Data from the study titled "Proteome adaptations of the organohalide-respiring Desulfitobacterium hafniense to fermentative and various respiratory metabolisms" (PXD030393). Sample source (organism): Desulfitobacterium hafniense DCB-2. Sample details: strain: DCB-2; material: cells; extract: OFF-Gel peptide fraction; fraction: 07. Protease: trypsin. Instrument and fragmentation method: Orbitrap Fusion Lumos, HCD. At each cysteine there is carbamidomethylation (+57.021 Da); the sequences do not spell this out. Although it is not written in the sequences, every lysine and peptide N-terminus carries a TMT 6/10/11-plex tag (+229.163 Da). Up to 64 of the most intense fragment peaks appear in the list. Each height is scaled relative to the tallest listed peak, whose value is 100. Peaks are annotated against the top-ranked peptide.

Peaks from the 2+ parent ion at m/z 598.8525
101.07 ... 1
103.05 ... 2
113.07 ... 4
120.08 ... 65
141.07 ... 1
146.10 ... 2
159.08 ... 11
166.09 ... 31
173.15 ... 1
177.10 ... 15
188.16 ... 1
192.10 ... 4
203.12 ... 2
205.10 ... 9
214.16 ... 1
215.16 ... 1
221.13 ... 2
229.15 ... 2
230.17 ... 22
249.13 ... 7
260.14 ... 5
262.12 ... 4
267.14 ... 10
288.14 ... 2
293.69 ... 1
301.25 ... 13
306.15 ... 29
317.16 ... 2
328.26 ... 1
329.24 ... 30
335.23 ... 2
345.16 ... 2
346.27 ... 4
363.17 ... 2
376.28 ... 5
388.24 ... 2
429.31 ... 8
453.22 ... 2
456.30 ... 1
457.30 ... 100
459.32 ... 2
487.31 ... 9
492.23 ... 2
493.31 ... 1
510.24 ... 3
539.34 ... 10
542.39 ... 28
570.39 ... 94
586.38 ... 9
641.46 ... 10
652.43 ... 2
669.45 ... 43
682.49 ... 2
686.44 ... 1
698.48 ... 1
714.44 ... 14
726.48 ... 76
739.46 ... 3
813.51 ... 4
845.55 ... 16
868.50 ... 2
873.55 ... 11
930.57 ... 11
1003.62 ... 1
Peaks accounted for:
- 101.07: immonium Q
- 120.08: immonium F
- 141.07: int(GT-H2O)
- 159.08: int(GT)
- 166.09: y1
- 177.10: int(GF-CO)
- 205.10: int(GF)
- 230.17: tag ion
- 249.13: y2-H2O
- 262.12: int(GFG)
- 267.14: y2
- 301.25: a1
- 306.15: y3-H2O
- 329.24: b1
- 363.17: int(GFGT)
- 429.31: a2
- 453.22: y4-H2O
- 457.30: b2
- 510.24: y5-H2O
- 542.39: a3
- 570.39: b3
- 641.46: a4
- 652.43: b4-NH3
- 669.45: b4
- 698.48: a5
- 726.48: b5
- 845.55: a6
- 873.55: b6
- 930.57: b7
ID: VQLVGFGTF
How sure: 99%
Chemical formula: C55[13C]4H90N11[15N]O14; Error: +8.4 ppm; Explained intensity: 86%; Bonds covered: 8 of 8; Protein match: Histone family protein DNA-binding protein (Dhaf_0135, B8FZC1); Protein positions: 42-50; Protein's organism: Desulfitobacterium hafniense; Termini: one end was not made by the enzyme; Stretches of unproven order: none